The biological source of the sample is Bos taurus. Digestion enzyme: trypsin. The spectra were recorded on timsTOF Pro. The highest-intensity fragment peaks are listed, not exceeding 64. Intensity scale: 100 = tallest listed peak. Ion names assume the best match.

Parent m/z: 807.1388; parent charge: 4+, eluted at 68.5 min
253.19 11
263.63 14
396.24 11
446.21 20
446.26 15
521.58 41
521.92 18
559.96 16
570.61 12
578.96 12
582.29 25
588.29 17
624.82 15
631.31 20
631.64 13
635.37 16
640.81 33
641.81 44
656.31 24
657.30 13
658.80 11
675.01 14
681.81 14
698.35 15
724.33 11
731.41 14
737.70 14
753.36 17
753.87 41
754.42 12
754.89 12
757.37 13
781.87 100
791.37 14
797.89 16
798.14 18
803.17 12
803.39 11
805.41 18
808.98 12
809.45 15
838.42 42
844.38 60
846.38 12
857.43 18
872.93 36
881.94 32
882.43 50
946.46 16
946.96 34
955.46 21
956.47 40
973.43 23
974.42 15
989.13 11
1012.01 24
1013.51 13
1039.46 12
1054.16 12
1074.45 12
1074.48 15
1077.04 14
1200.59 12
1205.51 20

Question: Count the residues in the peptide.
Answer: Residues: 27.

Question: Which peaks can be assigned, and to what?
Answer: {"656.31": "y5", "757.37": "y6 +T", "844.38": "y7 +S", "973.43": "y8 +E", "1074.48": "y9 +T", "658.80": "y11^2 +LE", "263.63": "b4^2", "446.21": "b7^2 +DIH", "640.81": "b10^2 +IFE", "753.36": "b12^2 +PQ", "781.87": "b13^2 +G", "521.58": "b13^3", "838.42": "b14^2 +I", "881.94": "b15^2 +S", "588.29": "b15^3", "955.46": "b16^2 +F", "1012.01": "b17^2 +L", "675.01": "b17^3", "857.43": "b22^3", "989.13": "b25^3 +FM(+15.99)T", "872.93": "b15-18^2", "946.46": "b16-18^2", "946.96": "b16-17^2", "882.43": "b15^2 M+1"}

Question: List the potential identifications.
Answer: HLQM(+15.99)DIHIFEPQGISFLETESTFM(+15.99)TNK
Match confidence: secure, 99%
Close rivals: none